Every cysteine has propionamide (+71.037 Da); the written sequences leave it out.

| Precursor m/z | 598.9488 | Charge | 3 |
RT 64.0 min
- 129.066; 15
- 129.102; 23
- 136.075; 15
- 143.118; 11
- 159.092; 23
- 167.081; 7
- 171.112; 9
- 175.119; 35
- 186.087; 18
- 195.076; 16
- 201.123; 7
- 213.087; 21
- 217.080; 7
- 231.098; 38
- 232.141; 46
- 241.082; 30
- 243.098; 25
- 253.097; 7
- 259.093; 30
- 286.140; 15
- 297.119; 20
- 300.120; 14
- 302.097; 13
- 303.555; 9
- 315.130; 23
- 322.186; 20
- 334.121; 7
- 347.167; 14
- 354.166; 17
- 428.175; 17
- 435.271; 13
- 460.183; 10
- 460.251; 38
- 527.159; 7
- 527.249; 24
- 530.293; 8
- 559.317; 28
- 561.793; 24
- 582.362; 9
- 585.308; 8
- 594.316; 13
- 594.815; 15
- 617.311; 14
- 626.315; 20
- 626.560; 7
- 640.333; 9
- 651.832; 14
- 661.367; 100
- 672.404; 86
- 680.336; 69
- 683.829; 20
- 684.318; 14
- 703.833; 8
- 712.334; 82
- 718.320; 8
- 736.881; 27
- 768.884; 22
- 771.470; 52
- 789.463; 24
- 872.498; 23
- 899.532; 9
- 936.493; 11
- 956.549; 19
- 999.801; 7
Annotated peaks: 159.092: Imm-W, 175.119: y1, 231.098: a2, 241.082: b2-H2O, 259.093: b2, 286.140: int LGD, 302.097: int GDE, 322.186: y2, 354.166: b3-H2O, 435.271: y3, 561.793: y8 2+, 594.316: y9-CH4SO 2+, 594.815: y9-CH4SO 2+ isotope, 617.311: y9-H2O 2+, 626.315: y9 2+, 651.832: y10-CH4SO 2+, 661.367: y5, 680.336: y11-CH4SO 2+, 683.829: y10 2+, 703.833: y11-NH3 2+, 712.334: y11 2+, 736.881: y12-CH4SO 2+, 768.884: y12 2+, 789.463: y6, 872.498: y7-CH4SO, 936.493: y7
Potential peptides:
* EELGDEWM(+15.99)KPELFR, secure
Monoisotopic mass: 1793.8294 Da
Explained intensity: 52%
Bonds covered: 11 of 13
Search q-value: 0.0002
Organism: Bos taurus
Precursor neutral mass: 1793.825 Da

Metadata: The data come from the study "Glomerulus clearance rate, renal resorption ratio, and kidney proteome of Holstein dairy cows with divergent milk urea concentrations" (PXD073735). organism=Bos taurus. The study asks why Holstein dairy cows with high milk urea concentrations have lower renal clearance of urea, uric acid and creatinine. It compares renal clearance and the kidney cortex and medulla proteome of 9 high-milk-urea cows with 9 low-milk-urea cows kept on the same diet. Conditions of this sample: strain: German Holstein; material: kidney cortex and medulla; medium: total mixed ration, 15% crude protein. Protease: trypsin. Which instrument? Q Exactive HF.